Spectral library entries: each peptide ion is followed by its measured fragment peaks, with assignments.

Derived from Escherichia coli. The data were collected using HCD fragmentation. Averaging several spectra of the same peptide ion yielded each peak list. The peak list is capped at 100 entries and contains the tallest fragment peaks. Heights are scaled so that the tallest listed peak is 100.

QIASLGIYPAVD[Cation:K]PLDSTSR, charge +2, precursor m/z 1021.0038
101.071 11 a1+
110.071 20
112.087 9 immonium R-NH3
120.081 15
129.066 10
129.102 15
130.086 7
136.076 18 immonium Y
147.113 14
158.092 7 y1-NH3+
169.097 7 internal PA
169.134 12
175.119 54 y1+
185.129 7 internal IA
185.165 7
196.144 13
197.128 29
201.124 15 internal SL
214.155 63 a2+
224.139 8 b2-H2O+
229.117 18 internal LD
240.134 5 internal SLG-H2O
242.150 28 b2+
245.125 10 y2-NH3+
254.150 6
258.145 10 internal SLG
262.151 12 y2+
295.177 9 b3-H2O+
296.160 8 b3-NH3+
300.156 17
313.187 11 b3+
326.172 7 internal PLD
363.199 7 y3+
382.208 8 b4-H2O+
383.192 7 b4-NH3+
406.206 15
420.221 7
432.220 13 y4-H2O+
450.231 90 y4+
530.222 6
548.229 16 y5-NH3+
553.296 5 b6-NH3+
565.259 8 y5+
597.814 9
618.800 7
625.297 10
633.806 18
648.305 8
649.269 5
674.261 5
704.268 5
709.290 8
731.367 12
757.382 15 y7-H2O+
758.375 9 y7-NH3+
769.311 7
774.383 9
775.394 100 y7+
791.375 11
811.369 6
813.349 5
817.393 9
821.386 7
873.389 15
924.452 6
951.472 7
968.495 7
974.985 6
981.475 10
988.489 6
994.505 6
996.985 10
997.489 14
999.499 7
1003.489 6
1005.991 10
1006.499 15
1011.995 9 precursor-H2O++
1012.497 16 precursor-NH3++
1093.568 8
1094.568 9
1095.536 5
1120.587 11
1138.588 14
1146.601 7
1147.599 8
1151.557 5
1164.604 20
1165.624 11
1236.604 14
1248.600 6 b12-H2O+
1249.591 7 b12-NH3+
1265.633 6
1266.617 16 b12+
1306.667 9
1463.752 16
1493.779 10
1562.780 6
1591.774 8 b15+
1736.879 6
Assignment confidence: 99%

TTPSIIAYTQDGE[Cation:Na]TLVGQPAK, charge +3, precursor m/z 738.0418
101.071 14 immonium Q
102.055 8
110.071 19
112.076 11
115.087 4
120.081 21
129.066 4
129.102 28 y1-H2O+
130.087 100 y1-NH3+
136.076 39 immonium Y
140.071 10
141.103 12 internal PA-CO
143.118 9
147.113 43 y1+
155.082 8
157.098 57 internal VG
157.134 8 internal IA-CO
159.077 13
159.092 8
167.082 30
169.097 18 internal PA
169.134 6
171.113 14 internal TP-CO
173.129 19
175.108 72 a2+
175.120 21
181.098 5 internal TP-H2O
183.113 6
183.149 7
185.092 80 b2-H2O+
185.129 11 internal IA
185.165 8 internal LV-CO
186.088 6 internal GQ
186.124 5
187.072 6
187.109 8
187.145 9 internal TL-CO
197.129 10 internal TL-H2O
199.108 7 internal TP
199.181 12 internal II-CO
200.140 6 y2-H2O+
201.123 25 y2-NH3+
203.103 38 b2+
203.119 6
204.135 7
207.114 9 internal AY-CO
210.125 6
211.145 5
213.088 9
213.160 5 internal LV
214.120 11
215.139 10 internal TL
218.150 26 y2+
227.177 8 internal II
228.135 5
229.119 5
233.129 17
235.109 5 internal AY
238.120 5
242.151 12
244.094 10 internal QD
252.171 4
270.182 6 internal LVG
280.166 36
285.158 4 internal VGQ
297.193 6 y3-H2O+
298.177 40 y3-NH3+
315.203 87 y3+
325.152 6
343.161 8
383.268 10
385.247 6 internal SIIA
411.263 10 internal PSII
425.251 8 y4-H2O+
426.234 4 y4-NH3+
454.305 5
482.301 5 internal PSIIA
500.285 18 b5+
599.353 12 y6+
627.780 6
690.793 8
800.392 9 y15++
856.931 8 y16++
957.495 5
977.498 7
1021.539 11 y10+
1136.560 8 y11+
1264.626 7 y12+
1365.674 10 y13+
1511.735 5 y14-NH3+
1528.745 8 y14+
1529.743 12 y14+ iso1
1599.786 12 y15+
Assignment confidence: 99%

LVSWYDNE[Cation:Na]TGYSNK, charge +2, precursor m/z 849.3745
101.071 3
102.055 3
110.071 7
115.050 6
120.081 8
129.102 32 y1-H2O+
130.066 6
130.087 15 y1-NH3+
132.081 8
136.076 27 immonium Y
147.113 19 y1+
157.097 2
159.092 50 immonium W
159.113 3 internal VS-CO
170.060 3
175.119 13
185.165 100 a2+
187.072 9
187.087 7
187.108 5 internal VS
193.098 2
199.181 6
201.124 4
209.092 6
213.160 43 b2+
226.119 10
227.176 5
244.093 6
244.129 7 y2-NH3+
246.124 30 internal SW-CO
258.109 8
261.156 12 y2+
274.119 18 internal SW
282.182 7 b3-H2O+
300.192 14 b3+
313.151 3
322.155 3
348.188 9 y3+
355.177 3
485.164 3
563.211 3
590.258 3
658.323 3
691.302 8
743.299 4 y12++
786.344 5
789.275 6
806.293 8
820.348 3 y7+
900.371 3
904.304 3
916.382 3 y8-H2O+
917.367 7 y8-NH3+
921.323 6
934.389 23 y8+
1001.442 4
1031.413 3 y9-H2O+
1032.393 7 y9-NH3+
1049.415 18 y9+
1067.368 4
1084.381 10
1110.422 4
1159.509 3 a10+
1187.506 4 b10+
1194.476 5 y10-H2O+
1195.457 11 y10-NH3+
1212.478 32 y10+
1270.474 4
1322.572 10
1339.495 4
1340.472 9
1357.495 14
1381.553 3
1398.559 11 y11+
1409.604 7
1467.588 6 y12-H2O+
1468.568 10 y12-NH3+
1485.590 38 y12+
1552.650 3
1584.676 4
Assignment confidence: 99%